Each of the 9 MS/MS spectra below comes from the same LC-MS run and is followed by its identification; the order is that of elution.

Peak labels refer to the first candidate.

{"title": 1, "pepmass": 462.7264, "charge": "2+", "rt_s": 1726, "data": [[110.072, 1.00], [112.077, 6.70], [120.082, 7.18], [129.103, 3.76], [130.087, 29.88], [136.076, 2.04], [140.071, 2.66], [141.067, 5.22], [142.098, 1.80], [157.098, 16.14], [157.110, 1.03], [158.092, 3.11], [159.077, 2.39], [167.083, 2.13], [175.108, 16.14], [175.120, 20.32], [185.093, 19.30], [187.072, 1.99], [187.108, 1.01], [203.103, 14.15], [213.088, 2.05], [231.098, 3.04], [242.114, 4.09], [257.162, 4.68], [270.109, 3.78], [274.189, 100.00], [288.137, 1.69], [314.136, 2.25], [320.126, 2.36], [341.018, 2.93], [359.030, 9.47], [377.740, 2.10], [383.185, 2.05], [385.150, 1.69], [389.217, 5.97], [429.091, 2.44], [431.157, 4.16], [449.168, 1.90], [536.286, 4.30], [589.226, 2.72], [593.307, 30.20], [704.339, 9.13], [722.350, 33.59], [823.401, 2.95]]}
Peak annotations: 175.120 [y1 +R], 274.189 [y2 +V], 389.217 [y3 +D], 536.286 [y4 +F], 593.307 [y5 +G], 722.350 [y6 +E], 823.401 [y7 +T], 203.103 [b2 +TT], 157.110 [y1-H2O], 158.092 [y1-NH3], 257.162 [y2-NH3], 704.339 [y6-H2O], 185.093 [b2-H2O], 314.136 [b3-H2O], 175.108 [a2], 159.077 [internal EG-CO], 187.072 [internal EG], 213.088 [internal TE-H2O], 231.098 [internal TE], 320.126 [internal GFD], 449.168 [internal EGFD], 120.082 [immonium F]
Leading candidate: TTEGFDVR [near certain, 99%]
Intensity explained: 72%
Precursor neutral mass: 923.438 Da

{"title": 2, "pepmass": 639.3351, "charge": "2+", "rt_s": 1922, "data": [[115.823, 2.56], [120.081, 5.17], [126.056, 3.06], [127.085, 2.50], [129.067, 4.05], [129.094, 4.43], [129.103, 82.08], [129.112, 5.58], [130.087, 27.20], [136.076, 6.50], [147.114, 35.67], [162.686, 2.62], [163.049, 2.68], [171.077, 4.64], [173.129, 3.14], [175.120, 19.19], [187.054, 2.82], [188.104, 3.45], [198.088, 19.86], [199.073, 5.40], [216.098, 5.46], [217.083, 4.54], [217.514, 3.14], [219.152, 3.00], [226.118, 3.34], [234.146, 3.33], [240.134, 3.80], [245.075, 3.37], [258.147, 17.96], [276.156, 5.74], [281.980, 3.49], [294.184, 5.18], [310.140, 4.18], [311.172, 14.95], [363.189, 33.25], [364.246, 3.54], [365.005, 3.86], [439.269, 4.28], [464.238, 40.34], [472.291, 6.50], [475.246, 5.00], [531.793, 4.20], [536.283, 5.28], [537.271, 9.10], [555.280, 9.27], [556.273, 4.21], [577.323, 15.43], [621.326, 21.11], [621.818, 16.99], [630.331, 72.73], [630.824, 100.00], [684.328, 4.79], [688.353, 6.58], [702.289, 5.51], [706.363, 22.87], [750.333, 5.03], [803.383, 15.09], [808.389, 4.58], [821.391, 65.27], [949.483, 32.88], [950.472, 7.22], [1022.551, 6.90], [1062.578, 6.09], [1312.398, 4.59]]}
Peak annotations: 147.114 [y1 +K], 276.156 [y2 +E], 363.189 [y3 +S], 464.238 [y4 +T], 577.323 [y5 +I], 706.363 [y6 +E], 821.391 [y7 +D], 949.483 [y8 +K], 475.246 [y8(2+)], 1062.578 [y9 +L], 531.793 [y9(2+)], 216.098 [b2 +QS], 129.103 [y1-H2O], 130.087 [y1-NH3], 258.147 [y2-H2O], 688.353 [y6-H2O], 803.383 [y7-H2O], 198.088 [b2-H2O], 199.073 [b2-NH3], 311.172 [b3-H2O], 439.269 [b4-H2O], 555.280 [b5-NH3], 684.328 [b6-NH3], 188.104 [a2], 630.331 [parent-H2O(2+)], 630.824 [parent-NH3(2+)], 217.083 [internal SE]
Leading candidate: QSLKDEITSEK [near certain, 99%]
Intensity explained: 76%
Precursor neutral mass: 1276.656 Da

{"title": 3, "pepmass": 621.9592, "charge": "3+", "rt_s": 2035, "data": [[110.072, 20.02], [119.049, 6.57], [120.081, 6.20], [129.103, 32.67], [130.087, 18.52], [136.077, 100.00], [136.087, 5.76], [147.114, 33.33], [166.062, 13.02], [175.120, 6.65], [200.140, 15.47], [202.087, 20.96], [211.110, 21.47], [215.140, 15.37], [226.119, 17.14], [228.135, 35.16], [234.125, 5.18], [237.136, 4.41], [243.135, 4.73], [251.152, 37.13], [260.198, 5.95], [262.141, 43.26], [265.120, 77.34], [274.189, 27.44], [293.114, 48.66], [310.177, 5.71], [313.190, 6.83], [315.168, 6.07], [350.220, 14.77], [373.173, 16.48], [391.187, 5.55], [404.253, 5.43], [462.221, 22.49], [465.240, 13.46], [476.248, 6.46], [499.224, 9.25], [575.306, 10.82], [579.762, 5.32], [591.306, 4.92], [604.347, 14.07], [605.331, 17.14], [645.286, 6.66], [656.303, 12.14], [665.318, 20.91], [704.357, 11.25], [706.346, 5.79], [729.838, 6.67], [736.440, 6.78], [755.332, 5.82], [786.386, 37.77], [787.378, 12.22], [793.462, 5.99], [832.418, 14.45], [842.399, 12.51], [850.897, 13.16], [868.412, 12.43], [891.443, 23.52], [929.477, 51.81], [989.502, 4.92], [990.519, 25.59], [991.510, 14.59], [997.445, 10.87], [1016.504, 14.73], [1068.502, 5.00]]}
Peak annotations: 147.114 [y1 +K], 262.141 [y2 +D], 391.187 [y3 +E], 462.221 [y4 +A], 575.306 [y5 +I], 706.346 [y6 +M], 665.318 [y11(2+)], 729.838 [y12(2+) +E], 786.386 [y13(2+) +L], 850.897 [y14(2+) +E], 293.114 [b2 +YE], 579.762 [b9(2+)], 645.286 [b10(2+) +M], 129.103 [y1-H2O], 130.087 [y1-NH3], 373.173 [y3-H2O], 265.120 [a2], 215.140 [internal EL-CO], 243.135 [internal EL], 110.072 [immonium H], 136.077 [immonium Y]
Leading candidate: YELESHRDQMIAEDK [near certain, 99%]
Intensity explained: 49%
Precursor neutral mass: 1862.856 Da

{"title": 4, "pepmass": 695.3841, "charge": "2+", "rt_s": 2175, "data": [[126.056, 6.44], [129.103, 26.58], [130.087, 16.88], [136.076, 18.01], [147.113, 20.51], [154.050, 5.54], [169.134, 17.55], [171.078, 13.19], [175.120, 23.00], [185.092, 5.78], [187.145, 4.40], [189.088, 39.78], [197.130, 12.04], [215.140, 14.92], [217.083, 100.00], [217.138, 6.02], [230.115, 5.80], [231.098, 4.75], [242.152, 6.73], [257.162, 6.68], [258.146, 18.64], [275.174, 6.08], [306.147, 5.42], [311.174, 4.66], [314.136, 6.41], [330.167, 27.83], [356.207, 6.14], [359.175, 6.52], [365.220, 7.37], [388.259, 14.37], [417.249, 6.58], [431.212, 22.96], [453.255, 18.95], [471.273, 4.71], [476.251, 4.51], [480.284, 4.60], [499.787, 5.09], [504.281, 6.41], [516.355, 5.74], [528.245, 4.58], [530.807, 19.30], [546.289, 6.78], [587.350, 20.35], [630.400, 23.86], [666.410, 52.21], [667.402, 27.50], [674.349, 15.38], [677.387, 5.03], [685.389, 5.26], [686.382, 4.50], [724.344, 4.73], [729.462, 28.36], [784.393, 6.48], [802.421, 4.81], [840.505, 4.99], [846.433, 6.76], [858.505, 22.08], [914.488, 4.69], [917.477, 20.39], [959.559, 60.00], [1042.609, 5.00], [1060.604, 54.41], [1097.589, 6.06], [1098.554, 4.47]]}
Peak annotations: 147.113 [y1 +K], 275.174 [y2 +Q], 388.259 [y3 +L], 516.355 [y4 +K], 630.400 [y5 +N], 729.462 [y6 +V], 858.505 [y7 +E], 959.559 [y8 +T], 480.284 [y8(2+)], 1060.604 [y9 +T], 530.807 [y9(2+)], 587.350 [y10(2+) +L], 217.083 [b2 +SE], 330.167 [b3 +L], 431.212 [b4 +T], 129.103 [y1-H2O], 130.087 [y1-NH3], 257.162 [y2-H2O], 258.146 [y2-NH3], 840.505 [y7-H2O], 471.273 [y8-H2O(2+)], 1042.609 [y9-H2O], 1097.589 [b10-H2O], 189.088 [a2], 686.382 [parent-H2O(2+)], 187.145 [internal LT-CO], 197.130 [internal LT-H2O], 215.140 [internal LT], 231.098 [internal TE], 242.152 [internal LQ]
Leading candidate: SELTTEVNKLQK [near certain, 99%]
Intensity explained: 64%
Precursor neutral mass: 1388.754 Da

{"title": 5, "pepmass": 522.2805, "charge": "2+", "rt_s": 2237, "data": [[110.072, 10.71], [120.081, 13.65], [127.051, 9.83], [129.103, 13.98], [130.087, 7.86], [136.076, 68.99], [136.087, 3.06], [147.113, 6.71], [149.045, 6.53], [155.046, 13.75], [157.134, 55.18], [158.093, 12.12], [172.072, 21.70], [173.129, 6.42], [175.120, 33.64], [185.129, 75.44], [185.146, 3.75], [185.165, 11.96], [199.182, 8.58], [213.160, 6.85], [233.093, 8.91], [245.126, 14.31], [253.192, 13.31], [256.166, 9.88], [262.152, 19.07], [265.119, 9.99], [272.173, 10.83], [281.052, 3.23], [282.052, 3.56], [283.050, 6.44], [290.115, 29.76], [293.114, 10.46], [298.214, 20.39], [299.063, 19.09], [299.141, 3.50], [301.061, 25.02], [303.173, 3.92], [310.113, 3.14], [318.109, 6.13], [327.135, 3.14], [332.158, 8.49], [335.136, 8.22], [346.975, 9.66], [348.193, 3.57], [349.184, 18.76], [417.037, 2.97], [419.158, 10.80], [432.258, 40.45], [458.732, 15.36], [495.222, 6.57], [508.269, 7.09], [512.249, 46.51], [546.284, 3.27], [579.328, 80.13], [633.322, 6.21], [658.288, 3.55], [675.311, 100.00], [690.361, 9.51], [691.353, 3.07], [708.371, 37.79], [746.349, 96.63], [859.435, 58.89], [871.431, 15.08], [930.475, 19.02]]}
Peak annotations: 175.120 [y1 +R], 262.152 [y2 +S], 349.184 [y3 +S], 512.249 [y4 +Y], 675.311 [y5 +Y], 746.349 [y6 +A], 859.435 [y7 +L], 930.475 [y8 +A], 185.129 [b2 +LA], 298.214 [b3 +L], 158.093 [y1-NH3], 245.126 [y2-NH3], 332.158 [y3-NH3], 495.222 [y4-NH3], 658.288 [y5-NH3], 157.134 [a2], 256.166 [internal ALA], 299.141 [internal YY-CO], 327.135 [internal YY], 348.193 [internal LAY], 136.076 [immonium Y]
Leading candidate: LALAYYSSR [near certain, 99%]
Intensity explained: 55%
Precursor neutral mass: 1042.546 Da

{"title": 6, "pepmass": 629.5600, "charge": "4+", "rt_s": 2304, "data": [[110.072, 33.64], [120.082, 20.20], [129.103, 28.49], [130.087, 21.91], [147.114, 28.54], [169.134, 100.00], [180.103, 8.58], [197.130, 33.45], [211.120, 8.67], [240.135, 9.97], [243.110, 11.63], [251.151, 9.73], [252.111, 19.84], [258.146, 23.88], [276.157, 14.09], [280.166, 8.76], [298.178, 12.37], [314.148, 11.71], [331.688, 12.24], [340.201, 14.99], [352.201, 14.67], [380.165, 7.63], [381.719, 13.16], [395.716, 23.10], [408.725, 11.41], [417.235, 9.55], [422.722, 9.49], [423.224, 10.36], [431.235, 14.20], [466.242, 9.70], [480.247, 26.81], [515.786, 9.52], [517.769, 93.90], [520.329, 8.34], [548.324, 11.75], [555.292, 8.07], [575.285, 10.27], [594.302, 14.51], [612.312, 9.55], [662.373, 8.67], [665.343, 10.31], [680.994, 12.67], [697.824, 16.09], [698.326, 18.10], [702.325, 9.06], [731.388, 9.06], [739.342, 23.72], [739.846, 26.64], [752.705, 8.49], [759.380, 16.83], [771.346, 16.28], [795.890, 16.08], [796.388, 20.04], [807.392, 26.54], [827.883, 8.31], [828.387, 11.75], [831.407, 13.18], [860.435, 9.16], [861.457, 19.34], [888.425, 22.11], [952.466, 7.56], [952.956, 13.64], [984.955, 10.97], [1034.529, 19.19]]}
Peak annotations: 147.114 [y1 +K], 276.157 [y2 +E], 423.224 [y3 +F], 480.247 [y4 +G], 807.392 [y7 +PTE], 1034.529 [y9 +AR], 517.769 [y9(2+)], 575.285 [y10(2+) +D], 697.824 [y12(2+) +NM], 771.346 [y13(2+) +M[Oxidation]], 827.883 [y14(2+) +L], 702.325 [y18(3+)], 197.130 [b2 +PV], 298.178 [b3 +T], 548.324 [b5 +LH], 662.373 [b6 +N], 331.688 [b6(2+)], 395.716 [b7(2+) +Q], 861.457 [b8 +A], 431.235 [b8(2+)], 129.103 [y1-H2O], 130.087 [y1-NH3], 258.146 [y2-H2O], 739.342 [y13-CH4SO(2+)], 795.890 [y14-CH4SO(2+)], 280.166 [b3-H2O], 422.722 [b8-NH3(2+)], 169.134 [a2], 520.329 [a5], 243.110 [internal NQ], 251.151 [internal LH], 252.111 [internal HN], 314.148 [internal NQA], 352.201 [internal TLH], 466.242 [internal TLHN], 110.072 [immonium H], 120.082 [immonium F], 698.326 [y12(2+) M+1], 739.846 [y13-CH4SO(2+) M+1], 796.388 [y14-CH4SO(2+) M+1], 828.387 [y14(2+) M+1]
Leading candidate: PVTLHNQALM[Oxidation]NMDARPTEGFEK [very likely, 90%]; else PVTLHNQALMNM[Oxidation]DARPTEGFEK [long shot, 5%]
Too few site-determining ions to place the modification firmly.
Intensity explained: 77%
Precursor neutral mass: 2514.211 Da

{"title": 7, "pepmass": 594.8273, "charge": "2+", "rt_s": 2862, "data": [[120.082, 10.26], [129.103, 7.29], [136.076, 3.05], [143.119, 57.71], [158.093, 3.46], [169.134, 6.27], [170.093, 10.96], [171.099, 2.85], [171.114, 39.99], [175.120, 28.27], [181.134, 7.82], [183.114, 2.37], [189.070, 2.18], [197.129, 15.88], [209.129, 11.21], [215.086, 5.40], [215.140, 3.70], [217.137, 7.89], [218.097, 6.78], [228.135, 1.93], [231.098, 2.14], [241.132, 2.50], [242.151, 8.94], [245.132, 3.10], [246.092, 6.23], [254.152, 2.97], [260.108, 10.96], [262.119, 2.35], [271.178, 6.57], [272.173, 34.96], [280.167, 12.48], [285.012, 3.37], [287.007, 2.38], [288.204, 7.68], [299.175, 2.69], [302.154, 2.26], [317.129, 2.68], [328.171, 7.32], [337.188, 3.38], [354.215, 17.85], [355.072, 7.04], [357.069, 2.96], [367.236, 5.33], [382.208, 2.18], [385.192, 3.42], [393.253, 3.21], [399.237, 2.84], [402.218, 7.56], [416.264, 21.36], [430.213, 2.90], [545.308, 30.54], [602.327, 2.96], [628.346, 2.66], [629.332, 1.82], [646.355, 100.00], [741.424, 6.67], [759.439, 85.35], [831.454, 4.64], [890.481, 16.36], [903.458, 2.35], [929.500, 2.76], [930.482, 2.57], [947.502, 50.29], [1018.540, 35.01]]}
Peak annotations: 175.120 [y1 +R], 288.204 [y2 +L], 416.264 [y3 +Q], 545.308 [y4 +E], 646.355 [y5 +T], 759.439 [y6 +L], 890.481 [y7 +M], 947.502 [y8 +G], 1018.540 [y9 +A], 171.114 [b2 +GL], 242.151 [b3 +A], 299.175 [b4 +G], 430.213 [b5 +M], 158.093 [y1-NH3], 271.178 [y2-NH3], 399.237 [y3-NH3], 628.346 [y5-H2O], 629.332 [y5-NH3], 741.424 [y6-H2O], 929.500 [y8-H2O], 930.482 [y8-NH3], 143.119 [a2], 402.218 [a5], 189.070 [internal GM], 197.129 [internal LT-H2O], 215.140 [internal LT], 217.137 [internal ML-CO], 231.098 [internal TE], 245.132 [internal ML], 260.108 [internal AGM], 302.154 [internal GML]
Leading candidate: GLAGMLTEQLR [near certain, 99%]
Intensity explained: 73%
Precursor neutral mass: 1187.640 Da

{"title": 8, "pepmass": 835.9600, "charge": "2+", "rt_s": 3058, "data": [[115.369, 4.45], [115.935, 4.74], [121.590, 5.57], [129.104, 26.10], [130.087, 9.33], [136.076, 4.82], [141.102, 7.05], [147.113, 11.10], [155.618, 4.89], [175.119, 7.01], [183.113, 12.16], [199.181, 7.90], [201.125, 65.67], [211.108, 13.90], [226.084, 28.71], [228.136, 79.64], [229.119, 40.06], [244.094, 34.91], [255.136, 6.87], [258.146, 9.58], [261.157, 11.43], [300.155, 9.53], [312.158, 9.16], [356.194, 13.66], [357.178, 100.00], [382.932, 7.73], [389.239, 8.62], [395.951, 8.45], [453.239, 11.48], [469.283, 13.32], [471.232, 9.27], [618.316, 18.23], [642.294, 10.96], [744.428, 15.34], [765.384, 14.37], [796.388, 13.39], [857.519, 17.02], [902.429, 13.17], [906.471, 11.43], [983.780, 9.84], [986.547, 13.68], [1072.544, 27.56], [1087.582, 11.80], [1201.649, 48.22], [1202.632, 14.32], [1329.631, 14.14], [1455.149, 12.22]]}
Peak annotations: 147.113 [y1 +K], 389.239 [y3 +IE], 744.428 [y6 +NQL], 857.519 [y7 +I], 986.547 [y8 +E], 1201.649 [y10 +NT], 228.136 [b2 +IN], 357.178 [b3 +E], 129.104 [y1-H2O], 130.087 [y1-NH3], 258.146 [y2-H2O], 211.108 [b2-NH3], 453.239 [b4-NH3], 796.388 [b7-H2O], 226.084 [internal NE-H2O], 244.094 [internal NE], 356.194 [internal INQ]
Leading candidate: INEINTEINQLIEK [very likely, 90%]
Intensity explained: 53%
Precursor neutral mass: 1669.905 Da

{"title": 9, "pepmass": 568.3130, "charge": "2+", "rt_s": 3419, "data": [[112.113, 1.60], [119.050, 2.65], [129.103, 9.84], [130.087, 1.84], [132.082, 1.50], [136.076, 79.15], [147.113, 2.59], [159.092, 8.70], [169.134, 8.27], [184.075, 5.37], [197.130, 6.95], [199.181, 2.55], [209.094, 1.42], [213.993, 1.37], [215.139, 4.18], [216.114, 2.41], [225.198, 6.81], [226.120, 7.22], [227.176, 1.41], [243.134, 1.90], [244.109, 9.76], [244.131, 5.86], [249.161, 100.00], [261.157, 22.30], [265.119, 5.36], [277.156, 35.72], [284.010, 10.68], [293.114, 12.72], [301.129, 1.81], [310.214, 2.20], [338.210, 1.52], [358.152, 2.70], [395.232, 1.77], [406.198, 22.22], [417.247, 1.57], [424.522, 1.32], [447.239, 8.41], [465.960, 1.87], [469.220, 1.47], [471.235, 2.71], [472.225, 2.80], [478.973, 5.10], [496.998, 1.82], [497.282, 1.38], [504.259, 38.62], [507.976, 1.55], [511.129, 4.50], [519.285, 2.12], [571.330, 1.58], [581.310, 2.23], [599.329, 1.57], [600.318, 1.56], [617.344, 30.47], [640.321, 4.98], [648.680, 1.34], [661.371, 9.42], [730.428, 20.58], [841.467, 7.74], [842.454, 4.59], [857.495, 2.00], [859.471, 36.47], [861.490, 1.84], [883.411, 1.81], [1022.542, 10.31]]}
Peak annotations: 147.113 [y1 +K], 261.157 [y2 +N], 447.239 [y3 +W], 504.259 [y4 +G], 617.344 [y5 +I], 730.428 [y6 +I], 859.471 [y7 +E], 1022.542 [y8 +Y], 277.156 [b2 +IY], 406.198 [b3 +E], 519.285 [b4 +I], 129.103 [y1-H2O], 130.087 [y1-NH3], 244.131 [y2-NH3], 600.318 [y5-NH3], 841.467 [y7-H2O], 249.161 [a2], 199.181 [internal II-CO], 215.139 [internal EI-CO], 216.114 [internal GW-CO], 227.176 [internal II], 243.134 [internal EI], 244.109 [internal GW], 265.119 [internal YE-CO], 293.114 [internal YE], 301.129 [internal WN], 358.152 [internal GWN], 471.235 [internal IGWN], 136.076 [immonium Y], 159.092 [immonium W]
Leading candidate: IYEIIGWNK [near certain, 99%]
Intensity explained: 81%
Precursor neutral mass: 1134.611 Da

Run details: The sample was taken from Homo sapiens. Fragmentation type: HCD.